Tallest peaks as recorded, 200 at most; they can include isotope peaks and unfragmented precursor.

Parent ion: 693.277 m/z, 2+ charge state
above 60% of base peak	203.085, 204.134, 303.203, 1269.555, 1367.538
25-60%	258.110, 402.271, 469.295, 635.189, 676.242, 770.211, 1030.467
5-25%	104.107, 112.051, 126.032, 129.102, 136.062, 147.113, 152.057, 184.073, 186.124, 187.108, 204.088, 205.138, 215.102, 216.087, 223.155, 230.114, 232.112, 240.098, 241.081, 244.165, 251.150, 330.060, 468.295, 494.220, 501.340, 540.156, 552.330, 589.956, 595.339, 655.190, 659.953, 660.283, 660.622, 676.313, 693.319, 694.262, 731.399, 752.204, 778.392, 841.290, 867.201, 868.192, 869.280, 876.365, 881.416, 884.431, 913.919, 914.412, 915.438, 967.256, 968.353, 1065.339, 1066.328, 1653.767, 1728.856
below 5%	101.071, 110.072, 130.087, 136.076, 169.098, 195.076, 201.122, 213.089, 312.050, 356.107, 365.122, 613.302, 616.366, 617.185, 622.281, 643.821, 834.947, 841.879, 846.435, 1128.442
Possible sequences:
* QEDS[Phospho]DDDVVVGK [very strong]
PTMs: phosphorylation on S4
Matched intensity: 36%
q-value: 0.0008
From protein: ADP-ribosylation factor-like protein 13B (A0A913XVQ2)
Protein positions: 244-255
Neutral mass: 1384.539 Da
Order not fixed by the main ion series: Q1-E2, D3-D5
Fragment assignments: a1+ 101.071, y1-H2O+ 129.102, y1-NH3+ 130.087, y1+ 147.113, y2-H2O+ 186.124, y2-NH3+ 187.108, y2+ 204.134, y2+ isotope 205.138, a2+ 230.114, b2-H2O+ 240.098, b2-NH3+ 241.081, b2+ 258.110, y3+ 303.203, b3-NH3+ 356.107, y4+ 402.271, y5+ 501.340, y6+ 616.366, y7+ 731.399, b7-H2O+ 867.201, b7-NH3+ 868.192, y9-H3PO4+ 915.438, b8-NH3+ 967.256, y10-H3PO4+ 1030.467, b9-H2O+ 1065.339, b9-NH3+ 1066.328, y10+ 1128.442

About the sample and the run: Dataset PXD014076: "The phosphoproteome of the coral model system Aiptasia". The origin of the sample is Exaiptasia diaphana. Sample conditions: material: whole anemones; extract: TiO2 phosphopeptide enrichment after high pH fractionation. Proteolysis was carried out with trypsin. Charge deconvolution was applied to those fragments whose charge was readable.